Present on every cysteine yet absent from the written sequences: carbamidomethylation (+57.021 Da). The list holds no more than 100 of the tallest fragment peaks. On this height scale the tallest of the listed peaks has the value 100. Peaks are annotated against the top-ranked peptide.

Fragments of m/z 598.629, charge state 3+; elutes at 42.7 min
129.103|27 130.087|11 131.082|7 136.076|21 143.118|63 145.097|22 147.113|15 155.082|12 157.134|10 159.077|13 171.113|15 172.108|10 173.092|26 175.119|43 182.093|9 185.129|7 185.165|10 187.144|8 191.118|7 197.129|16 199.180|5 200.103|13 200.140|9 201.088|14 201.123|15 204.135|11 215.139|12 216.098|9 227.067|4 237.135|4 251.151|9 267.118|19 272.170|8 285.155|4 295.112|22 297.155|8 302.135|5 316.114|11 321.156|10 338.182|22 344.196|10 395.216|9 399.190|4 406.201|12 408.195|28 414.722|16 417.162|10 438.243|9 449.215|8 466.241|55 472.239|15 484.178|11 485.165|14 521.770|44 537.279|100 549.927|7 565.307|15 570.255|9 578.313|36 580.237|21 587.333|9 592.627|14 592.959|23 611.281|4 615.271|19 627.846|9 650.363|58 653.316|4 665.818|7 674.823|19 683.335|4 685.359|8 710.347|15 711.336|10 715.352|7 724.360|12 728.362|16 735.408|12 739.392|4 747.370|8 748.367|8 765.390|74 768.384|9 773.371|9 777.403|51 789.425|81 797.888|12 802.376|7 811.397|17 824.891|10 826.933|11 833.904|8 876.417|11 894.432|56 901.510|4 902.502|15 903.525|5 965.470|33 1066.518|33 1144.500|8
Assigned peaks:
m/z 175.119: y1 +R
m/z 338.182: y2 +Y
m/z 466.241: y3 +Q
m/z 537.279: y4 +A
m/z 650.363: y5 +L
m/z 765.390: y6 +D
m/z 894.432: y7 +E
m/z 965.470: y8 +A
m/z 1066.518: y9 +T
m/z 159.077: b2 +TG
m/z 615.271: b7
m/z 728.362: b8 +I
m/z 321.156: y2-17
m/z 449.215: y3-17
m/z 748.367: y6-17
m/z 876.417: y7-18
m/z 484.178: b6-18
m/z 485.165: b6-17
m/z 710.347: b8-18
m/z 711.336: b8-17
m/z 811.397: b9-18
m/z 131.082: a2
m/z 592.627: precursor-18^3+
m/z 143.118: int(GL-28)
m/z 145.097: int(TA-28)
m/z 155.082: int(TA-18)
m/z 157.134: int(LA-28)
m/z 171.113: int(GL)
m/z 172.108: int(AQ-28)
m/z 173.092: int(TA)
m/z 185.129: int(LA)
m/z 187.144: int(IT-28)
m/z 197.129: int(IT-18)
m/z 200.103: int(AQ)
m/z 201.088: int(AE)
m/z 215.139: int(IT)
m/z 285.155: int(NGL)
m/z 302.135: int(TAE)
m/z 316.114: int(AED)
m/z 417.162: int(TAED)
m/z 136.076: imm. Y
m/z 592.959: precursor-18^3+ isotope
Shortlist:
* TGDGNGLITAEDLAQYR (99%)
Monoisotopic mass: 1792.8592 Da | Explained intensity: 55% | Bond coverage: 11 of 16 | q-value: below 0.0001 | Neutral mass: 1792.865 Da | Order not fixed by the main ion series: T1-G2, D3-L7

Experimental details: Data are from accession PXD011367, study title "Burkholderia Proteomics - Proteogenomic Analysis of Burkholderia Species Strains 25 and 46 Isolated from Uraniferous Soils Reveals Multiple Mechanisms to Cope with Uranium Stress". The sample material stems from Burkholderia sp. H5.7(2011). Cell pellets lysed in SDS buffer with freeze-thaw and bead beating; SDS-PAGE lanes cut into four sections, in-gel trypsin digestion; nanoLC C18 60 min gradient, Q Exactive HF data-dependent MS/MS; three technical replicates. The sample: strain: SRS-46; genome: SAMN08567954; material: cells; treatment: untreated (no uranium); dose: 0 µM uranium; time: 1 day; medium: 4 M medium with 0.04% yeast extract. For digestion, trypsin was used.